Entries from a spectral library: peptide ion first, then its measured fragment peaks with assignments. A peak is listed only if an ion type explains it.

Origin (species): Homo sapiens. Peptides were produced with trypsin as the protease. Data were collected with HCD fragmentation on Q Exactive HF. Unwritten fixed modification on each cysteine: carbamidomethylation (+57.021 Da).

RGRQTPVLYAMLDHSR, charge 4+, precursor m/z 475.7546
(136.076,61) = imm. Y
(175.119,18) = y1
(200.109,17) = y3²⁺
(257.622,6) = y4²⁺
(262.153,14) = y2
(314.166,8) = y5²⁺
(398.237,31) = b7²⁺
(399.209,58) = y3
(454.776,86) = b8²⁺
(514.236,66) = y4
(536.308,86) = b9²⁺
(571.825,100) = b10²⁺
(627.322,62) = y5
(637.346,59) = b11²⁺
(751.403,8) = b13²⁺
(758.365,29) = y6
(829.400,9) = y7
Estimated confidence: 99%

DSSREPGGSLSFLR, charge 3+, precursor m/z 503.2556
(120.081,23) = imm. F
(173.129,14) = int(SL-CO)
(175.072,18) = a2
(175.119,25) = y1
(201.123,7) = int(SL)
(271.177,8) = y2-NH3
(288.203,9) = y2
(435.273,22) = y3
(522.304,100) = y4
(547.248,8) = a5
(575.243,16) = b5
(635.387,20) = y5
(644.338,9) = y12-H2O²⁺
(653.350,33) = y12²⁺
(722.420,4) = y6
(729.315,8) = b7
(779.432,11) = y7
(786.340,15) = b8
(836.455,10) = y8
(845.378,7) = a9
(855.360,18) = b9-H2O
(873.368,28) = b9
Estimated confidence: 99%